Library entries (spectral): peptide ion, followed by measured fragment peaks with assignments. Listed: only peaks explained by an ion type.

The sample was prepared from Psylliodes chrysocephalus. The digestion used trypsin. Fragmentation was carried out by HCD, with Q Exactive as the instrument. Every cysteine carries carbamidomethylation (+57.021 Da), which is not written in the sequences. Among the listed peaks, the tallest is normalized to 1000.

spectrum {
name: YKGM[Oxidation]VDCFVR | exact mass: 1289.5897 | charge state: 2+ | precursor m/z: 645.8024
935.4398; 1000 "y8-CH4SO"
999.4355; 854 "y8"
175.1187; 573 "y1"
613.8026; 548 "precursor-CH4SO 2+"
564.2711; 543 "y9 2+"
292.1647; 506 "b2"
136.0752; 324 "Imm-Y"
532.2698; 316 "y9-CH4SO 2+"
581.2896; 242 "y4"
696.3168; 190 "y5"
275.1390; 157 "b2-NH3"
795.3837; 148 "y6"
942.4128; 54 "y7"
120.0806; 42 "Imm-F"
349.1852; 39 "b3"
}
Confidence: near certain, 99%

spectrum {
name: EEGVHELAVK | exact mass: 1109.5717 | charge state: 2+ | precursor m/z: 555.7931
546.7874; 1000 "precursor-H2O 2+"
547.2794; 696 "precursor-NH3 2+"
147.1128; 628 "y1"
129.1023; 604 "y1-H2O"
130.0862; 323 "y1-NH3"
696.4033; 252 "y6"
84.0813; 222 "Imm-K-NH3"
348.7061; 202 "y6 2+"
231.0981; 197 "a2"
426.7496; 192 "y8 2+"
246.1807; 159 "y2"
559.3380; 154 "y5"
86.0968; 153 "Imm-L/I"
316.1114; 130 "b3"
110.0711; 130 "Imm-H"
852.4854; 127 "y8"
865.3994; 117 "b8"
241.0810; 110 "b2-H2O"
776.3546; 99 "b7-H2O"
482.2635; 98 "y9-H2O 2+"
259.0918; 96 "b2"
663.2722; 94 "b6-H2O"
102.0554; 46 "a1"
430.3006; 44 "y4"
946.4585; 44 "b9-H2O"
317.2143; 41 "y3"
398.2383; 40 "y7 2+"
}
Confidence: near certain, 99%

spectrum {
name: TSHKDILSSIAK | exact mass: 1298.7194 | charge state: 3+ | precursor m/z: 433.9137
129.1023; 1000 "y1-H2O"
505.2977; 943 "y5"
147.1127; 489 "y1"
218.1500; 378 "y2"
130.0864; 283 "y1-NH3"
110.0716; 268 "Imm-H"
682.3518; 260 "b6"
618.3810; 250 "y6"
161.0919; 228 "a2"
418.2646; 227 "y4"
398.2201; 216 "b7 2+"
201.1230; 214 "y2-NH3"
556.3255; 212 "y10 2+"
285.1361; 208 "b5 2+"
569.2679; 184 "b5"
189.0869; 178 "b2"
270.1446; 172 "int LSS-H2O"
341.6793; 157 "b6 2+"
288.1568; 154 "int LSS"
599.8438; 107 "y11 2+"
200.1394; 106 "y2-H2O"
331.2332; 101 "y3"
359.1925; 86 "int SSIA"
}
Confidence: near certain, 99%

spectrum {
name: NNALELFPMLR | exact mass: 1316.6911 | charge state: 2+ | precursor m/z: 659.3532
300.1298; 1000 "b3"
229.0933; 954 "b2"
905.4929; 737 "y7"
1018.5758; 565 "y8"
776.4492; 502 "y6"
516.2965; 486 "y4"
663.3654; 425 "y5"
120.0810; 368 "Imm-F"
1089.6147; 255 "y9"
283.1038; 243 "b3-NH3"
212.0667; 225 "b2-NH3"
175.1187; 218 "y1"
413.2143; 98 "b4"
499.2701; 89 "y4-NH3"
157.1336; 89 "int AL-CO"
185.1281; 74 "int AL"
525.2272; 72 "b5-NH3"
887.4858; 71 "y7-H2O"
215.1386; 69 "int LE-CO"
542.2609; 62 "b5"
243.1329; 61 "int LE"
201.0990; 58 "a2"
396.1855; 57 "b4-NH3"
288.2019; 53 "y2"
102.0552; 52 "Imm-E"
}
Confidence: near certain, 99%

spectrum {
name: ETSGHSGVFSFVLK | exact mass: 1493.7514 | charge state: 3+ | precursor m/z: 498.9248
120.0809; 1000 "Imm-F"
593.3660; 350 "y5"
638.2519; 306 "b7-H2O"
737.3207; 289 "b8-H2O"
260.1966; 250 "y2"
740.4357; 216 "y6"
147.1129; 178 "y1"
506.3329; 135 "y4"
235.1079; 135 "int FS"
334.1764; 134 "int VFS"
359.2643; 127 "y3"
129.1023; 119 "y1-H2O"
207.1128; 101 "int FS-CO"
624.3259; 98 "y12-NH3 2+"
130.0864; 87 "y1-NH3"
213.0868; 76 "b2-H2O"
494.1987; 75 "b5-H2O"
632.8370; 75 "y12 2+"
282.1186; 72 "int SGH"
581.2311; 71 "b6-H2O"
110.0716; 64 "Imm-H"
983.5544; 59 "y9"
364.1657; 56 "int FSF-H2O"
623.8362; 54 "y12-H2O 2+"
382.1750; 54 "int FSF"
247.1433; 50 "int VF"
370.7203; 50 "y6 2+"
185.1645; 48 "int VL-CO"
219.1500; 42 "int VF-CO"
242.1864; 41 "y2-H2O"
560.8135; 40 "y10 2+"
481.2449; 38 "int VFSF"
203.1024; 31 "a2"
896.5304; 29 "y8"
683.3594; 27 "y13 2+"
213.1593; 25 "int VL"
884.3846; 25 "b9-H2O"
551.8044; 24 "y10-H2O 2+"
}
Confidence: near certain, 99%